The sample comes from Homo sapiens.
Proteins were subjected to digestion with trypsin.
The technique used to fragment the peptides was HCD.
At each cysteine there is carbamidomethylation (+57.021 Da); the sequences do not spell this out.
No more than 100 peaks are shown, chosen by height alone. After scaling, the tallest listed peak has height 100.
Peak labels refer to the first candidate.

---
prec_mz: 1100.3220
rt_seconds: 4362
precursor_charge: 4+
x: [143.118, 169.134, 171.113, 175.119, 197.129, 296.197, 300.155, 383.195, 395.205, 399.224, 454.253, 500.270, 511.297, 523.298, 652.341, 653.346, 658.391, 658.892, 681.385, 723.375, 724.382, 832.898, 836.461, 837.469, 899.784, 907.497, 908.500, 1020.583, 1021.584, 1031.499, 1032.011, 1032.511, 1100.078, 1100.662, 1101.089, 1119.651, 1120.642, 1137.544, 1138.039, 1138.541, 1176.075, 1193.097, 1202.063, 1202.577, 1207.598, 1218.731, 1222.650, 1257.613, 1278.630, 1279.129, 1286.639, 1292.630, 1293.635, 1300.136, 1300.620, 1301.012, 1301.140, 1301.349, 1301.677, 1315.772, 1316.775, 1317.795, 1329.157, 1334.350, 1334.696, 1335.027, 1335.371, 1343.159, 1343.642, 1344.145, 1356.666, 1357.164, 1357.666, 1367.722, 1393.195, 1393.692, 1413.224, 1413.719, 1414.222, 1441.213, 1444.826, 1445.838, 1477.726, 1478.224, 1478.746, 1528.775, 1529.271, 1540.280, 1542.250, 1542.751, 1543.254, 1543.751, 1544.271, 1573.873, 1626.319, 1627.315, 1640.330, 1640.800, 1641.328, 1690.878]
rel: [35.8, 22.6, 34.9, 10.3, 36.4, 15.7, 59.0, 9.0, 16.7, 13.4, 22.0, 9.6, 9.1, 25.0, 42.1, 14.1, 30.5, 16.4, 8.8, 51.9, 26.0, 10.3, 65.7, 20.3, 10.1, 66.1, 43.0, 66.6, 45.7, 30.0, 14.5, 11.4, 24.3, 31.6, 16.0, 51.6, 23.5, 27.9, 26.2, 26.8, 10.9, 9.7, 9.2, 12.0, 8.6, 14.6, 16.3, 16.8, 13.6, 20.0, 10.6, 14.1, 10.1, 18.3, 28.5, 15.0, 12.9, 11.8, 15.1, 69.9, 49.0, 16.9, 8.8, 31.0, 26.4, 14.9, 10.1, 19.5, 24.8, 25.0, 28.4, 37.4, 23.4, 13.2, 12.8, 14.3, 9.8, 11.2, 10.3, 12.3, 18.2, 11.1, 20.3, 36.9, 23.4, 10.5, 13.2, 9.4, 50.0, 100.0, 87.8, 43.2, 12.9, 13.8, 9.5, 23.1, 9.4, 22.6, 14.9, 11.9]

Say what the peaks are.
m/z 175.119: y1 +R
m/z 395.205: y3 +YG
m/z 523.298: y4 +K
m/z 652.341: y5 +E
m/z 723.375: y6 +A
m/z 836.461: y7 +L
m/z 907.497: y8 +A
m/z 454.253: y8^2+
m/z 1020.583: y9 +L
m/z 1119.651: y10 +V
m/z 1218.731: y11 +V
m/z 1315.772: y12 +P
m/z 658.391: y12^2+
m/z 1444.826: y13 +E
m/z 1573.873: y14 +E
m/z 171.113: b2 +GL
m/z 300.155: b3 +E
m/z 399.224: b4 +V
m/z 500.270: b5 +T
m/z 1031.499: b19^2+
m/z 1137.544: b21^2+ +PD
m/z 1202.063: b22^2+ +E
m/z 1300.136: b24^2+ +PV
m/z 1356.666: b25^2+ +L
m/z 1413.224: b26^2+ +L
m/z 1477.726: b27^2+ +E
m/z 1542.250: b28^2+ +E
m/z 1640.330: b30^2+ +PV
m/z 143.118: a2
m/z 169.134: int PV-CO
m/z 197.129: int PV
m/z 296.197: int PVV
m/z 681.385: int PVLLEE
m/z 653.346: y5 isotope
m/z 658.892: y12^2+ isotope
m/z 724.382: y6 isotope
m/z 837.469: y7 isotope
m/z 908.500: y8 isotope
m/z 1021.584: y9 isotope
m/z 1138.039: b21^2+ isotope
m/z 1138.541: b21^2+ 2nd isotope
m/z 1316.775: y12 isotope
m/z 1357.164: b25^2+ isotope
m/z 1357.666: b25^2+ 2nd isotope
m/z 1413.719: b26^2+ isotope
m/z 1414.222: b26^2+ 2nd isotope
m/z 1445.838: y13 isotope
m/z 1478.224: b27^2+ isotope
m/z 1542.751: b28^2+ isotope
m/z 1543.254: b28^2+ 2nd isotope
m/z 1543.751: b28^2+ 3rd isotope

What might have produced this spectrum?
GLEVTAYSPLGSSDRAWRDPDEPVLLEEPVVLALAEKYGR 99%

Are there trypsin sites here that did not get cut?
3; cleavage was missed after R15, R18 and K37.

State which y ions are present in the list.
y1, y3, y4, y5, y6, y7, y8, y9, y10, y11, y12, y13 and y14.